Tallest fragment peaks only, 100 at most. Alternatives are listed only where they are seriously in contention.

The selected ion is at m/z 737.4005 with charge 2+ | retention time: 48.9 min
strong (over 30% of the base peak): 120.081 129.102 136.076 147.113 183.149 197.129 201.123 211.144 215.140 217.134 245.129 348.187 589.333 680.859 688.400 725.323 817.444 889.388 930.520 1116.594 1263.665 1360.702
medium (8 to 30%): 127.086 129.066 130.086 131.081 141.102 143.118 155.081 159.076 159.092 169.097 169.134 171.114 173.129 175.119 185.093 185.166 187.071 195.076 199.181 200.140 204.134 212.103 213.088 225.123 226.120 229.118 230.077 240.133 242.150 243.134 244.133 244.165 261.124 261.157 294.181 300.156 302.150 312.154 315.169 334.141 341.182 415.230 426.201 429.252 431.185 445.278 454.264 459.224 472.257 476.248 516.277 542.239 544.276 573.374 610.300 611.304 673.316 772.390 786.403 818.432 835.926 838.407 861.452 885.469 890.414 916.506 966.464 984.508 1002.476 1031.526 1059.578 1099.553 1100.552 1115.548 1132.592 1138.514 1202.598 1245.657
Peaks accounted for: y1 (147.113), y2 (261.157), y3 (348.187), y4 (476.248), y5 (589.333), y6 (688.400), y7 (817.444), y8 (930.520), y9 (1059.578), y10 (1116.594), y11 (1263.665), y12 (1360.702), y12++ (680.859), b2 (211.144), b4 (415.230), b5 (544.276), b7 (786.403), b8 (885.469), y1-H2O (129.102), y1-NH3 (130.086), y2-NH3 (244.133), y4-NH3 (459.224), y10-NH3 (1099.553), y11-H2O (1245.657), a2 (183.149), int. GEI (300.156), int. PFG (302.150), int. FGE (334.141), int. PFGEIE (673.316), F immonium (120.081), y10-NH3 M+1 (1100.552)
Best match: LPFGEIEVLQSNK [secure]
Elemental formula: C67H108N16O21; Monoisotopic mass: 1472.7875 Da; Error: -0.7 ppm; Cleavages seen: 12 of 12; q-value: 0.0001; Observed mass: 1472.786 Da; Stretches of unproven order: none

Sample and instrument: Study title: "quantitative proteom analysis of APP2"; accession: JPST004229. Sample origin: Arabidopsis thaliana. Enzyme used for proteolysis: trypsin. Precursors were fragmented using HCD; instrument: Orbitrap Exploris 480.